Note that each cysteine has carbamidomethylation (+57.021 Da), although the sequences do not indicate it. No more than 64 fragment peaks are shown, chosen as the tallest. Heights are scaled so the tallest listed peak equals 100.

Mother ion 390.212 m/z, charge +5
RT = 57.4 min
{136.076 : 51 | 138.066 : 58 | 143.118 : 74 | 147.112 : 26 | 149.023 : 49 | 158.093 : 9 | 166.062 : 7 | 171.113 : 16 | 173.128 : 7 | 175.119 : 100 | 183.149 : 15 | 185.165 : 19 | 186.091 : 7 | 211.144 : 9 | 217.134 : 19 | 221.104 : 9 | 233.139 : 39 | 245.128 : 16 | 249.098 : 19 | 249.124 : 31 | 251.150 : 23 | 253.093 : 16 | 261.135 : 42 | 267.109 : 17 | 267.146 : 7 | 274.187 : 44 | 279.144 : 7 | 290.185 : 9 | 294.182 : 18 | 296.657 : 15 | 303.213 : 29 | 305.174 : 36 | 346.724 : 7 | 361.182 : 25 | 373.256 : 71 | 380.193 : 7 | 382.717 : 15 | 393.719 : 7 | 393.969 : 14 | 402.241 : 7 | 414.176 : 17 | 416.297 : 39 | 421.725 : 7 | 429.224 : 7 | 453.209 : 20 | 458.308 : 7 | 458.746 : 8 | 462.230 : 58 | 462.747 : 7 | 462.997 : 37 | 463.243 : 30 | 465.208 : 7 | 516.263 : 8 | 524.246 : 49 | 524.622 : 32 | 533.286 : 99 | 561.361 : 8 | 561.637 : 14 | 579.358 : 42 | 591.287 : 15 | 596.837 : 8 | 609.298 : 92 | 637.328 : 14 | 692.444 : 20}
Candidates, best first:
1. VFEHIEKNEELYIKR (confident)
Formula: C89H139N23O26
Monoisotopic mass: 1946.0262 Da
Bonds covered: 7 of 14
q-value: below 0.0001
Species: Nematostella vectensis
Peak labels:
{136.076 : 51 = imm. Y | 138.066 : 58 = none | 143.118 : 74 = none | 147.112 : 26 = none | 149.023 : 49 = none | 158.093 : 9 = y1-17 | 166.062 : 7 = none | 171.113 : 16 = none | 173.128 : 7 = none | 175.119 : 100 = y1 | 183.149 : 15 = none | 185.165 : 19 = none | 186.091 : 7 = none | 211.144 : 9 = none | 217.134 : 19 = none | 221.104 : 9 = none | 233.139 : 39 = none | 245.128 : 16 = none | 249.098 : 19 = none | 249.124 : 31 = none | 251.150 : 23 = none | 253.093 : 16 = none | 261.135 : 42 = none | 267.109 : 17 = none | 267.146 : 7 = none | 274.187 : 44 = none | 279.144 : 7 = none | 290.185 : 9 = y4^2+ | 294.182 : 18 = none | 296.657 : 15 = none | 303.213 : 29 = y2 | 305.174 : 36 = none | 346.724 : 7 = y5^2+ | 361.182 : 25 = none | 373.256 : 71 = none | 380.193 : 7 = internal EHI | 382.717 : 15 = none | 393.719 : 7 = none | 393.969 : 14 = none | 402.241 : 7 = y6-18^2+ | 414.176 : 17 = internal FEH | 416.297 : 39 = y3 | 421.725 : 7 = none | 429.224 : 7 = none | 453.209 : 20 = none | 458.308 : 7 = none | 458.746 : 8 = none | 462.230 : 58 = none | 462.747 : 7 = none | 462.997 : 37 = none | 463.243 : 30 = none | 465.208 : 7 = none | 516.263 : 8 = none | 524.246 : 49 = none | 524.622 : 32 = y12^3+ | 533.286 : 99 = none | 561.361 : 8 = none | 561.637 : 14 = none | 579.358 : 42 = y4 | 591.287 : 15 = none | 596.837 : 8 = y9^2+ | 609.298 : 92 = none | 637.328 : 14 = none | 692.444 : 20 = y5}

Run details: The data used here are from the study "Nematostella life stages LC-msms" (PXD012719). This one is from Nematostella vectensis. Peptides were generated by digestion with trypsin. Fragmentation by HCD; spectra measured on Q Exactive.